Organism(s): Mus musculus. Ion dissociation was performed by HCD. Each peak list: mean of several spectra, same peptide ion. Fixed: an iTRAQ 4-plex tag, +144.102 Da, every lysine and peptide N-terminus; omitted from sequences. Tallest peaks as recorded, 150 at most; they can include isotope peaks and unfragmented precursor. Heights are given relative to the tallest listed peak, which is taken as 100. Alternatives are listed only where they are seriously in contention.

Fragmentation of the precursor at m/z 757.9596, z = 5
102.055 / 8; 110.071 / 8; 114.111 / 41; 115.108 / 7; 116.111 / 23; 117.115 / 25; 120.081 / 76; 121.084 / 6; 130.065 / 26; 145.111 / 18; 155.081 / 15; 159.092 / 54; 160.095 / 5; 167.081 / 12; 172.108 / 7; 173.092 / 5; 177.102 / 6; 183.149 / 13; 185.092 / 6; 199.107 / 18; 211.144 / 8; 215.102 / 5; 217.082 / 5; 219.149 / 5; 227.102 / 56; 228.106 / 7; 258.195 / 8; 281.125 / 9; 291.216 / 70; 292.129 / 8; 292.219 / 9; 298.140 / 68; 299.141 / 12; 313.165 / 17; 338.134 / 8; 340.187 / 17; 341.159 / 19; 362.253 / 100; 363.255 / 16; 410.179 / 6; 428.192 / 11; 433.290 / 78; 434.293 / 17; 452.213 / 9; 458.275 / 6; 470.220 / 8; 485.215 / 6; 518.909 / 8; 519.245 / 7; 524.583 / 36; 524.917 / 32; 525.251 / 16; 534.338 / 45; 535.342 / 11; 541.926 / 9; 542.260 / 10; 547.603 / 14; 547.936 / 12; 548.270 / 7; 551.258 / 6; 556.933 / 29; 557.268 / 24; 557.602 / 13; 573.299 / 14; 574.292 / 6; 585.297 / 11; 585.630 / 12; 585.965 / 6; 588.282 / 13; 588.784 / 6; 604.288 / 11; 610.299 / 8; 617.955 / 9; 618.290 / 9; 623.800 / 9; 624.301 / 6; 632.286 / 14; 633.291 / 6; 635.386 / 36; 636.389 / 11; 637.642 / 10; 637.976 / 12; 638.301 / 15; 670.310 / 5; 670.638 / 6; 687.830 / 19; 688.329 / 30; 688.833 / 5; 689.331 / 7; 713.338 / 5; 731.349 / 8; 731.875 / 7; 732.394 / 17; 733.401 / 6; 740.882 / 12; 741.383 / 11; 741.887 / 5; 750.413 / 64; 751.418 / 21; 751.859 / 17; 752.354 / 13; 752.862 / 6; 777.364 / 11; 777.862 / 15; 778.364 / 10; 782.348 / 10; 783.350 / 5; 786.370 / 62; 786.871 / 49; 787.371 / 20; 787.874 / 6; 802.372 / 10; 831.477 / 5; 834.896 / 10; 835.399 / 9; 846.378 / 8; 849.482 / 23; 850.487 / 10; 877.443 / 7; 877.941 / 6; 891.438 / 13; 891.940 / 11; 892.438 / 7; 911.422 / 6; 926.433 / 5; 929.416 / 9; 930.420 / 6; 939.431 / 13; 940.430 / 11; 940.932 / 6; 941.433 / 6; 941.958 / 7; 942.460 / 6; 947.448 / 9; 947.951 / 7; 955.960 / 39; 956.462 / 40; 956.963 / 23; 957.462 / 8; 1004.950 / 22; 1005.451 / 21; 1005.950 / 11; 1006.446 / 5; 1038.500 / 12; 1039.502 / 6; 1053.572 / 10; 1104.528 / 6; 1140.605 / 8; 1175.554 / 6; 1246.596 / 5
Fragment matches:
  291.22 y1
  362.25 y2
  433.29 y3
  534.34 y4
  635.39 y5
  750.41 y6
  849.48 y7
  1053.57 y9
  1140.61 y10
  740.88 y13++
  258.20 b1
  458.28 b3
  573.30 b4
  688.33 b5
  802.37 b6
  939.43 b7
  470.22 b7++
  1038.50 b8
  1175.55 b9
  588.28 b9++
  1246.60 b10
  623.80 b10++
  687.83 b11++
  751.86 b12++
  1004.95 b16++
  831.48 y7-H2O
  731.88 y13-H2O++
  786.37 b13-H3PO4++
  834.90 b14-H3PO4++
  891.44 b15-H3PO4++
  955.96 b16-H3PO4++
  1104.53 b19-H3PO4++
  155.08 int(PG)
  173.09 int(TA)
  183.15 int(PL-CO)
  199.11 int(EP-CO)
  211.14 int(PL)
  215.10 int(VD)
  217.08 int(DT)
  227.10 int(EP)
  292.13 int(SGF)
  298.14 int(PEA)
  340.19 int(PLE)
  341.16 int(PGW)
  428.19 int(PGWS)
  452.21 int(PEAPG)
  485.22 int(PGWSG)
  632.29 int(PGWSGF)
  638.30 int(PEAPGW)
  102.06 E immonium
  110.07 H immonium
  120.08 F immonium
  159.09 W immonium
  145.11 cleaved tag
  114.11 reporter
  115.11 reporter
  116.11 reporter
  117.12 reporter
  121.08 F immonium iso1
  160.10 W immonium iso1
  228.11 int(EP) iso1
  292.22 y1 iso1
  299.14 int(PEA) iso1
  363.26 y2 iso1
  434.29 y3 iso1
  535.34 y4 iso1
  588.78 b9++ iso1
  624.30 b10++ iso1
  633.29 int(PGWSGF) iso1
  636.39 y5 iso1
  689.33 b5 iso1
  741.38 y13++ iso1
  741.89 y13++ iso2
  751.42 y6 iso1
  752.35 b12++ iso1
  752.86 b12++ iso2
  786.87 b13-H3PO4++ iso1
  787.37 b13-H3PO4++ iso2
  787.87 b13-H3PO4++ iso3
  835.40 b14-H3PO4++ iso1
  850.49 y7 iso1
  891.94 b15-H3PO4++ iso1
  892.44 b15-H3PO4++ iso2
  940.43 b7 iso1
  941.43 b7 iso2
  956.46 b16-H3PO4++ iso1
  956.96 b16-H3PO4++ iso2
  957.46 b16-H3PO4++ iso3
  1005.45 b16++ iso1
  1005.95 b16++ iso2
  1006.45 b16++ iso3
  1039.50 b8 iso1
Assignment: IAEDDNHVHAQQS[+79.9663]PLEPEAPGWSGFVDTTAAK [secure, 99%]
Molecular formula: C157[13C]6H246N43[15N]2O57P; Calculated mass: 3784.7614 Da; Share of listed intensity explained: 74%; From protein: LIM domain and actin-binding protein 1 (Lima1, Q9ERG0); Residues: 680-711; Organism: Mus musculus; Order taken from the database: A2-E3, S13-E16, P17-A19, P20-W22, G24-F25